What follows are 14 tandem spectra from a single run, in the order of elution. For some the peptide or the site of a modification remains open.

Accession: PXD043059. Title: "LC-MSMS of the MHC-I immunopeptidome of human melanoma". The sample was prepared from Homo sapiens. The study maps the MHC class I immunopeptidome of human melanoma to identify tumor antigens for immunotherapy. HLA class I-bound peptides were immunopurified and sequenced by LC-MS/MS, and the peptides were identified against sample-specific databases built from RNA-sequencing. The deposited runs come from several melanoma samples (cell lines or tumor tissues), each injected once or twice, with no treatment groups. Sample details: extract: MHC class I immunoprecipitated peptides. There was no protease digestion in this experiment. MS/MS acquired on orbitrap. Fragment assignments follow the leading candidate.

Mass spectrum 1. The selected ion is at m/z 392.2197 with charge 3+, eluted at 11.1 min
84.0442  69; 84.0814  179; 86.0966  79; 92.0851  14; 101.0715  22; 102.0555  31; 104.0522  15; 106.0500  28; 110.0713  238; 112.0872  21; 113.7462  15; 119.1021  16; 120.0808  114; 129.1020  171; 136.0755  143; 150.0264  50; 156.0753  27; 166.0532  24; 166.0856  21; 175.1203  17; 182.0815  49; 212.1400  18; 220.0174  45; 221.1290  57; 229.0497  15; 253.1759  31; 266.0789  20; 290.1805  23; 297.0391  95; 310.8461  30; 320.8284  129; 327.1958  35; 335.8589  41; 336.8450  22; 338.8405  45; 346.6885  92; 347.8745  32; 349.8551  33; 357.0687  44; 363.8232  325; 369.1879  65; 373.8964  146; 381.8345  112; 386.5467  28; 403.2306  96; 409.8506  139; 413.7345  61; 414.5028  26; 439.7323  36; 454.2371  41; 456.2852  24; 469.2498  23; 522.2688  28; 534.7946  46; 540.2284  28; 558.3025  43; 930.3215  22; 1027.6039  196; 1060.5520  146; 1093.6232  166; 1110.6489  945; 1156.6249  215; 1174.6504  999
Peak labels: none
Candidate: none found

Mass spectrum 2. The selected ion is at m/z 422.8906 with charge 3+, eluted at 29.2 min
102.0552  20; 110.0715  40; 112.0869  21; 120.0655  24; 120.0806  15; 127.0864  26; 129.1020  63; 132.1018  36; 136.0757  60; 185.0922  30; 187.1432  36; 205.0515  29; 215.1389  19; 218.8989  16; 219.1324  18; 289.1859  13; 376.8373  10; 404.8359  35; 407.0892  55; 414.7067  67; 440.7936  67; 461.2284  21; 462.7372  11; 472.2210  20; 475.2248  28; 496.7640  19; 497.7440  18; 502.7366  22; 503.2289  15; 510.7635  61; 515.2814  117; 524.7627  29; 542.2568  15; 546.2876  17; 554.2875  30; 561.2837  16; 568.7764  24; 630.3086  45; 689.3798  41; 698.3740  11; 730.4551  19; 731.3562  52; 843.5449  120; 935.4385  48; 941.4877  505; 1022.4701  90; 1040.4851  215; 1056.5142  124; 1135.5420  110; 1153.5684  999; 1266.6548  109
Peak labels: y1 +I at 132.1018; y2 +S at 219.1324; y5 +HGE at 542.2568; y8 +SRR at 941.4877; y9 +D at 1056.5142; y10 +P at 1153.5684; b9^2 at 524.7627; b10 +S at 1135.5420; y8-NH3^2 at 462.7372; y10-NH3^2 at 568.7764; parent at 1266.6548; imm(E) at 102.0552; imm(H) at 110.0715; imm(R-NH3) at 112.0869
Candidate: LPDSRRHGESI
Probability correct: 95%
Alternative assignments: none close
Monoisotopic mass: 1265.6476 Da | Protein: Rab3 GTPase-activating protein non-catalytic subunit (RAB3GAP2, Q9H2M9)

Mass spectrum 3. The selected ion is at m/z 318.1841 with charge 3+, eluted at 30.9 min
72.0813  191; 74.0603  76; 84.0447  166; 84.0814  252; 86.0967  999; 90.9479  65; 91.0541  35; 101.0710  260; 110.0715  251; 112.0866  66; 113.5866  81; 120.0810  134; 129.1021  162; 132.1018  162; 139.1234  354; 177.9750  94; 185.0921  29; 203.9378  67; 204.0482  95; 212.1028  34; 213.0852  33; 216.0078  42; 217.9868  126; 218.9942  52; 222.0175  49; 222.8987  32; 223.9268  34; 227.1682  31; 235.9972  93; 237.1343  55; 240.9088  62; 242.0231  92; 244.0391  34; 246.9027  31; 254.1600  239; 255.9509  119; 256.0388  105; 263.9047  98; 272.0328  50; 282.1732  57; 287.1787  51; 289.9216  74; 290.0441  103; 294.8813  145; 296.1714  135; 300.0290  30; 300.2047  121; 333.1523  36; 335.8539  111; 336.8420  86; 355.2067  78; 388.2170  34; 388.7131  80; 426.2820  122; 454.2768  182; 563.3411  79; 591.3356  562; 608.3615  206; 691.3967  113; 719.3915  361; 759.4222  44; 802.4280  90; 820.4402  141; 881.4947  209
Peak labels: none
Candidate: none found

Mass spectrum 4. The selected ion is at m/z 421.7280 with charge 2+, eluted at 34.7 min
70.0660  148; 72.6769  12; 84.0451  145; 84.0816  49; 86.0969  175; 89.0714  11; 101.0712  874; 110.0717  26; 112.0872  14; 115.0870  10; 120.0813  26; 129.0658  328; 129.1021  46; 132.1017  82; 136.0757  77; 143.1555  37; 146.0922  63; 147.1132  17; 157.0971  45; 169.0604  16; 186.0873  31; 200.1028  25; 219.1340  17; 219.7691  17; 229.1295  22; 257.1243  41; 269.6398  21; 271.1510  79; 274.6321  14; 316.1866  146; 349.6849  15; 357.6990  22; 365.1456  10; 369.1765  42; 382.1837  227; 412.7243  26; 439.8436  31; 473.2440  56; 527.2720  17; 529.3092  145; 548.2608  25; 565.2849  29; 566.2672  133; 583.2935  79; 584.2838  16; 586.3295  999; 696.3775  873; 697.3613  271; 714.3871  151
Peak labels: y1 +L at 132.1017; y2 +S at 219.1340; y3 +P at 316.1866; y5 +GR at 529.3092; y6 +G at 586.3295; y7 +Q at 714.3871; y7^2 at 357.6990; b2 +GA at 129.0658; b3 +Q at 257.1243; b6 +GGR at 527.2720; y7-H2O at 696.3775; y7-NH3 at 697.3613; a2 at 101.0712; a3 at 229.1295; parent-H2O^2 at 412.7243; int. QG at 186.0873; int. AQ at 200.1028; int. GGR at 271.1510; imm(P) at 70.0660; imm(Q-NH3) at 84.0451; imm(L/I) at 86.0969; imm(R-NH3) at 112.0872
Candidate: GAQGGRPSL
Probability correct: 90%
Alternative assignments: none close
Monoisotopic mass: 841.4406 Da | Protein: Chromobox protein homolog 8 (CBX8, Q9HC52)

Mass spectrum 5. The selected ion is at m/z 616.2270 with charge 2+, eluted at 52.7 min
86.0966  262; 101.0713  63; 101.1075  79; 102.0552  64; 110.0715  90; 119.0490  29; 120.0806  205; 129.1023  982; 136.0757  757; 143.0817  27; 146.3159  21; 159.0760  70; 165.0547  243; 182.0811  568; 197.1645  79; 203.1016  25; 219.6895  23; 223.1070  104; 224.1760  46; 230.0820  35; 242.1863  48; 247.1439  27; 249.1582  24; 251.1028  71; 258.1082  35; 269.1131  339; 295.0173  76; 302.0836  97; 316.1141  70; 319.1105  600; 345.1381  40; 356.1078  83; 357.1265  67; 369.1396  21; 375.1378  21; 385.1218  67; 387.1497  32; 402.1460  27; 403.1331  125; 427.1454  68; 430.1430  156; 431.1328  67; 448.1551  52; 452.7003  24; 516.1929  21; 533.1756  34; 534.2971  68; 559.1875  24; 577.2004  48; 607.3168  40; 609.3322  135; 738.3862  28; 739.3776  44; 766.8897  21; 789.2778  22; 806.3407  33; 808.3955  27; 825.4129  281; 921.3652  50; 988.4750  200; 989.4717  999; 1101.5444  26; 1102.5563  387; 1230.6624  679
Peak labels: none
Candidate: not identified

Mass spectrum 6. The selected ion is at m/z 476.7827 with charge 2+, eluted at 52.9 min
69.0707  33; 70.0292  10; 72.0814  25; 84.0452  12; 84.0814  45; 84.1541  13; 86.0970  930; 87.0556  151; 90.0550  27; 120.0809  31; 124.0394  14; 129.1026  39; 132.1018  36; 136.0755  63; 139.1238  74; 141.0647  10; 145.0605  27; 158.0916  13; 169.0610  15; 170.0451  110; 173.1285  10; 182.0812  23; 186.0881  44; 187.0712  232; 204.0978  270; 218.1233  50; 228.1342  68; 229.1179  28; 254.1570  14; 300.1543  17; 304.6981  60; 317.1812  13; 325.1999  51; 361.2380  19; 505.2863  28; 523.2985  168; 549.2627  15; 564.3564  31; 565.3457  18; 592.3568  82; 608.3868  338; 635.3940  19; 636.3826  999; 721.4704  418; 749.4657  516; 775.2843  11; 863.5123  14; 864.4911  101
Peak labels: y1 +A at 90.0550; y2 +N at 204.0978; y3 +I at 317.1812; b3 +APR at 325.1999; b5 +PT at 523.2985; b6 +I at 636.3826; b7 +I at 749.4657; b8 +N at 863.5123; y2-H2O at 186.0881; y2-NH3 at 187.0712; y3-NH3 at 300.1543; y8-NH3 at 864.4911; b5-H2O at 505.2863; a6 at 608.3868; a7 at 721.4704; int. IN at 228.1342; int. PRPTI at 565.3457; imm(L/I) at 86.0970; imm(N) at 87.0556
Candidate: APRPTIINA
Probability correct: 90%
Alternative assignments: none close
Monoisotopic mass: 951.5502 Da | Protein: Protein PRRC2B (PRRC2B, Q5JSZ5)

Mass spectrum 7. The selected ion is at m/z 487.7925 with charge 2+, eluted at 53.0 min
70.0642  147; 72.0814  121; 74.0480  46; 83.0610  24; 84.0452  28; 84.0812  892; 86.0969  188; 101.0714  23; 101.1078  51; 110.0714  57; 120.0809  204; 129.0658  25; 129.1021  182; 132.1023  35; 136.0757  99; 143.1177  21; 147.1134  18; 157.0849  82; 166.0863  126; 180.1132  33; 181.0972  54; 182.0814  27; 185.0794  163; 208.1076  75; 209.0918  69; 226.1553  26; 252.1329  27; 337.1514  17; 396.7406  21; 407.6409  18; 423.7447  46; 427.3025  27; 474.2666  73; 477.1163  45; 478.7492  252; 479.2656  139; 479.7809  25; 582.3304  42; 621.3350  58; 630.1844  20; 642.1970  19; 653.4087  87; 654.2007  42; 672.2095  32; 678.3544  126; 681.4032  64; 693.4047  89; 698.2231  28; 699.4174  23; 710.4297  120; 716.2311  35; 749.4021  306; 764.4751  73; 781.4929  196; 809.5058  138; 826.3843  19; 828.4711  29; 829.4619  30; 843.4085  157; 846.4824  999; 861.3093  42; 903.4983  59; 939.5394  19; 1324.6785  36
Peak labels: none
Candidate: none found

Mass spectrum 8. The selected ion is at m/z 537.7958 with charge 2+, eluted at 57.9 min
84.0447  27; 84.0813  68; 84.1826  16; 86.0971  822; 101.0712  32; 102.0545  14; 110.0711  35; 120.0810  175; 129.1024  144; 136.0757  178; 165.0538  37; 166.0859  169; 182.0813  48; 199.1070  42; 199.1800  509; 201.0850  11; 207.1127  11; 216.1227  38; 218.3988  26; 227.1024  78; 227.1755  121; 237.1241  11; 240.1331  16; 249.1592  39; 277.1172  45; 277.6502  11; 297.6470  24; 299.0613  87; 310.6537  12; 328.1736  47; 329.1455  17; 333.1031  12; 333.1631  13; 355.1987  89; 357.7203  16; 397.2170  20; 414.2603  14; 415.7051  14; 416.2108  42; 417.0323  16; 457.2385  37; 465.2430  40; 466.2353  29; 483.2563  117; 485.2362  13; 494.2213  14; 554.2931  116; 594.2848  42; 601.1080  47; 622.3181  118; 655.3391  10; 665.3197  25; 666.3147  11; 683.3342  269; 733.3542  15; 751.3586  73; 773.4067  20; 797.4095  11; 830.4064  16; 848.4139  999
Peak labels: y1 +F at 166.0859; y4 +QAE at 494.2213; y5 +K at 622.3181; y6 +E at 751.3586; y7 +P at 848.4139; b2 +IL at 227.1755; y2-H2O at 277.1172; y6-H2O at 733.3542; y7-H2O at 830.4064; y7-H2O^2 at 415.7051; a2 at 199.1800; int. PE-CO at 199.1070; int. AE at 201.0850; int. PE at 227.1024; int. QAE at 329.1455; int. PEK at 355.1987; int. EKQA at 457.2385; int. PEKQ at 483.2563; int. PEKQA at 554.2931; int. PEKQAE at 683.3342; imm(E-H2O) at 84.0447; imm(K-NH3) at 84.0813; imm(L/I) at 86.0971; imm(Q) at 101.0712; imm(E) at 102.0545; imm(F) at 120.0810
Candidate: ILPEKQAEF
Probability correct: 95%
Alternative assignments: none close
Monoisotopic mass: 1073.5757 Da | Protein: DNA-dependent protein kinase catalytic subunit (PRKDC, P78527)

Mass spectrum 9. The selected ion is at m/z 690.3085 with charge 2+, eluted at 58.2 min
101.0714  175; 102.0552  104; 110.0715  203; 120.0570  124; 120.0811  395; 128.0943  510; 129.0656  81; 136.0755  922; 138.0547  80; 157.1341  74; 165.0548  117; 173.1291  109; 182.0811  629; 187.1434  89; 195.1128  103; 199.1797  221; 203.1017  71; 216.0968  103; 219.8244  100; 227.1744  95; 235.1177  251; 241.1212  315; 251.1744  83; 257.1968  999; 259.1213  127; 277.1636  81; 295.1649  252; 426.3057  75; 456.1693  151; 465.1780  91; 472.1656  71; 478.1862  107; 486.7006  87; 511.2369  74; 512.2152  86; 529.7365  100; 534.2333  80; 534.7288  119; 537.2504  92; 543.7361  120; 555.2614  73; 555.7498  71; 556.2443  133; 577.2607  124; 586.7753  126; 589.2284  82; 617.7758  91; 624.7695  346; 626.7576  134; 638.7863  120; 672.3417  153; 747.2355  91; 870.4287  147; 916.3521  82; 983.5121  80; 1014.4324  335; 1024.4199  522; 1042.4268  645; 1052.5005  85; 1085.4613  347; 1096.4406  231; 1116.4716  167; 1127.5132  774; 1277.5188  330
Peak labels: none
Candidate: no reliable match

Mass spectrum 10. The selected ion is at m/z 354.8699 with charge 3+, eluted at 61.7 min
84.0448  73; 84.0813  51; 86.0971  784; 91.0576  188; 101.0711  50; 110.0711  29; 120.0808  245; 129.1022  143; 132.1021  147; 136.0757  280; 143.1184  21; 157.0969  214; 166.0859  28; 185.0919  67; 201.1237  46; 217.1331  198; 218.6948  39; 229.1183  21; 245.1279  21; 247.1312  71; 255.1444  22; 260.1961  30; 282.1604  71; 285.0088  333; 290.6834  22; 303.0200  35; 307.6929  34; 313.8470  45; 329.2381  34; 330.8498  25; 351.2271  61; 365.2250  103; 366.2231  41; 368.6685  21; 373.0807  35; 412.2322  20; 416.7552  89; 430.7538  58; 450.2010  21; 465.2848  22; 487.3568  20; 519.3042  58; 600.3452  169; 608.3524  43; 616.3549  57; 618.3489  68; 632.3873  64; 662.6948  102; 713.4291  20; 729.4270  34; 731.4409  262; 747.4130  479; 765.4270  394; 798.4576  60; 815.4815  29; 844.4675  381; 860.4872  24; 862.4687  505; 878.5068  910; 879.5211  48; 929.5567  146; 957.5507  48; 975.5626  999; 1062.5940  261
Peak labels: y1 +L at 132.1021; y2 +D at 247.1312; y6 at 731.4409; y6^2 at 366.2231; y7 +F at 878.5068; y8 +P at 975.5626; b2 +SP at 185.0919; y2-H2O at 229.1183; y6-H2O at 713.4291; y7-H2O^2 at 430.7538; y8-H2O at 957.5507; b7-H2O at 798.4576; a2 at 157.0969; parent at 1062.5940; int. PF-CO at 217.1331; int. PF at 245.1279; int. FSRK at 519.3042; int. PFSRK at 616.3549; imm(K-NH3) at 84.0813; imm(L/I) at 86.0971; imm(F) at 120.0808
Candidate: SPFSRKLDL
Probability correct: 95%
Alternative assignments: none close
Monoisotopic mass: 1061.5869 Da

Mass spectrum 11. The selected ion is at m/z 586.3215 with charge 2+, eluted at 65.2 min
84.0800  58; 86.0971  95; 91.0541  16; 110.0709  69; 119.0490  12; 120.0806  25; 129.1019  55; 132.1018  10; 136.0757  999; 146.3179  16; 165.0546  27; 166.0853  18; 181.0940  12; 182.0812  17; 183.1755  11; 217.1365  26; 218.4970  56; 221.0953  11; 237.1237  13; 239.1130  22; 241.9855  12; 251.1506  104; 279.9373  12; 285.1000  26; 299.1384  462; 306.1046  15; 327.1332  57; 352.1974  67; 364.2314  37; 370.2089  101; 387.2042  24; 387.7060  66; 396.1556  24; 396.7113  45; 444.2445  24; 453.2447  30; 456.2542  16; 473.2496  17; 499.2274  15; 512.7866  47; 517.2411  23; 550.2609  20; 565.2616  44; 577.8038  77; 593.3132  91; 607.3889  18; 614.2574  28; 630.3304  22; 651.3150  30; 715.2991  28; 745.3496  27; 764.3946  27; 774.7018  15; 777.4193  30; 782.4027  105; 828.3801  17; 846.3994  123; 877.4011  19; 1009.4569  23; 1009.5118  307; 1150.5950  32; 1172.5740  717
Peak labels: none
Candidate: unidentified
Seems to contain ions of: YYTDIM[+15.9949]HTL, 2+, precursor 586.77. Ions: y1 at 132.1018; b2 at 327.1332; y3 at 370.2089; y4 at 517.2411; y5 at 630.3304; y6 at 745.3496; y7 at 846.3994

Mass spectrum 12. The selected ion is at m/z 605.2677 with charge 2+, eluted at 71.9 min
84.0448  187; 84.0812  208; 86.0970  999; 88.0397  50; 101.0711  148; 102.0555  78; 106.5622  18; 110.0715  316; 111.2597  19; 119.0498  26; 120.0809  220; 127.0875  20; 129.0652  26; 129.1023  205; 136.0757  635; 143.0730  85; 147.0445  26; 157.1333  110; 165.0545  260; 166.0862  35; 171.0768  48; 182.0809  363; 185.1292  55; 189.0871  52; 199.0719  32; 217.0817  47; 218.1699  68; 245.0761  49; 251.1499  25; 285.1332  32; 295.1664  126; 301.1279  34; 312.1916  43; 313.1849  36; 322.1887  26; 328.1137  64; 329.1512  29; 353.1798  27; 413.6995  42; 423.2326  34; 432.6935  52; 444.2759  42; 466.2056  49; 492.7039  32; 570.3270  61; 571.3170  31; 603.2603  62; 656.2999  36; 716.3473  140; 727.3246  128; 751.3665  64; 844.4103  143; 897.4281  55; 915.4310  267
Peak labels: none
Candidate: unassigned

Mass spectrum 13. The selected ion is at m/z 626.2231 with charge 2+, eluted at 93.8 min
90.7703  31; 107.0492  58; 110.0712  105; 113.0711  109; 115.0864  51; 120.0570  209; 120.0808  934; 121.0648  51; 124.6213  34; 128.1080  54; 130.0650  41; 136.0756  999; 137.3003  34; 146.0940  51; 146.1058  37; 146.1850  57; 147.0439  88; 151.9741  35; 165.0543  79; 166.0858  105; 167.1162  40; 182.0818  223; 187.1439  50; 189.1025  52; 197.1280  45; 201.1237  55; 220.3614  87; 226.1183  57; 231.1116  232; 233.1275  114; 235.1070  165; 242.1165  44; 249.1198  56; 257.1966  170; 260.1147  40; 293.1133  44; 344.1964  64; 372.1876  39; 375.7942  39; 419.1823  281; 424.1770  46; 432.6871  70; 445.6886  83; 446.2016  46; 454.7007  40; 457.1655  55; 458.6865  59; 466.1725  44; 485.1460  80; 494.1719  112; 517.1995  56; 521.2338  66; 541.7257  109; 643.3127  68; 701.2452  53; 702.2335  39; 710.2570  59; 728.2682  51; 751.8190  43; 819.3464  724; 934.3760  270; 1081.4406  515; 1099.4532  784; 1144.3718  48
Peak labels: none
Candidate: no confident match

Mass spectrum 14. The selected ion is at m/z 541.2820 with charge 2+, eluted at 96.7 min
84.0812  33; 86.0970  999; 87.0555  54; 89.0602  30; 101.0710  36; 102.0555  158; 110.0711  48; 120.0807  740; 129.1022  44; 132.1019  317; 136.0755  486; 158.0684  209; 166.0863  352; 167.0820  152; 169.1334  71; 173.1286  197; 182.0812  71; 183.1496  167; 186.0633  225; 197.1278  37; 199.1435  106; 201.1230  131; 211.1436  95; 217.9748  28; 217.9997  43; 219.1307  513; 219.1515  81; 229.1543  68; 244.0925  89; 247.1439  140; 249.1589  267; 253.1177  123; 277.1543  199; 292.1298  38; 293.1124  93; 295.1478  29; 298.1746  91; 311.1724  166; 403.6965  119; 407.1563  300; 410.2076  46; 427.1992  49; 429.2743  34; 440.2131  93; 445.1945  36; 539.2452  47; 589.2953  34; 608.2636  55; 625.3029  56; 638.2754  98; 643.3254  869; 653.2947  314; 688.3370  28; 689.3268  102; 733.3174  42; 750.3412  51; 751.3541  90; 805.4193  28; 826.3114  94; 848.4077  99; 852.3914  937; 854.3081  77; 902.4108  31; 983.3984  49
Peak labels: y1 +L at 132.1019; y2 +S at 219.1307; y4 +PI at 429.2743; b2 +FV at 247.1439; b3 +Y at 410.2076; b4 +E at 539.2452; b5 +N at 653.2947; b6 +P at 750.3412; y2-H2O at 201.1230; b6-NH3 at 733.3174; a2 at 219.1515; int. PIS at 298.1746; int. YEN at 407.1563; imm(L/I) at 86.0970; imm(N) at 87.0555; imm(E) at 102.0555; imm(F) at 120.0807; imm(Y) at 136.0755
Candidate: FVYENPISL
Probability correct: 98%
Alternative assignments: none close
Monoisotopic mass: 1080.5492 Da | Protein: Rhomboid domain-containing protein 2 (RHBDD2, Q6NTF9)